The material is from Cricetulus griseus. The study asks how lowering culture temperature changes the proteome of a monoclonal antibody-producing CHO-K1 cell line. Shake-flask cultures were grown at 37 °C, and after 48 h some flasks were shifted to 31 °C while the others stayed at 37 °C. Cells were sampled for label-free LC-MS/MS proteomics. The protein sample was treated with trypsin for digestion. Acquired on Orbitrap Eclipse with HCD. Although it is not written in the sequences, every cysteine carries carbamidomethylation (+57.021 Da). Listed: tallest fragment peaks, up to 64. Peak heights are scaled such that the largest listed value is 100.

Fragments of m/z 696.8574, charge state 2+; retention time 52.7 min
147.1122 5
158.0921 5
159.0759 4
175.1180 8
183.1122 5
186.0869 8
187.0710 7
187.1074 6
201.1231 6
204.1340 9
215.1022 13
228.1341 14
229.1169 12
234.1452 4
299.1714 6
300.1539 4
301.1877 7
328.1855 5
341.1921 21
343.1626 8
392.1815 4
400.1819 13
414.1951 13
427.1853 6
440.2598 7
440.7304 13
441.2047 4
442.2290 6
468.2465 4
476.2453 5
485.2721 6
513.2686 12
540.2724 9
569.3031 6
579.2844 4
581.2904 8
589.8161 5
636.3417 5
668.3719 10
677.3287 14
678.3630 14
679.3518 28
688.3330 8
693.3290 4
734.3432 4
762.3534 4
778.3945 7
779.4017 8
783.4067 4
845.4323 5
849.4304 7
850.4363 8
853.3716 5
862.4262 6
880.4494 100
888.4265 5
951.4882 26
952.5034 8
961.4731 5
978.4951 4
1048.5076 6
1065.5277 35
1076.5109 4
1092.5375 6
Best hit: VDINAPDVEVHGK
ID confidence: 0.99
Theoretical neutral mass: 1391.7045 Da; Precursor error: -3.0 ppm; Intensity explained: 63%; Cleavages seen: 11 of 12; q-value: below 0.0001; Order taken from the database: V1-D2
Annotated peaks:
ion	m/z
y1	147.1122
NA-CO internal	158.0921
NA internal	186.0869
a2	187.1074
DI-CO internal	201.1231
y2	204.1340
b2	215.1022
IN internal	228.1341
DI internal	229.1169
INA internal	299.1714
b3	328.1855
y3	341.1921
DIN internal	343.1626
DINA internal	414.1951
y4	440.2598
y8++	440.7304
b4	442.2290
y9++	476.2453
a5	485.2721
b5	513.2686
y5	569.3031
y11-NH3++	581.2904
y11++	589.8161
y6	668.3719
PDVEVH internal	677.3287
y7	783.4067
y8	880.4494
y9	951.4882
y10-NH3	1048.5076
y10	1065.5277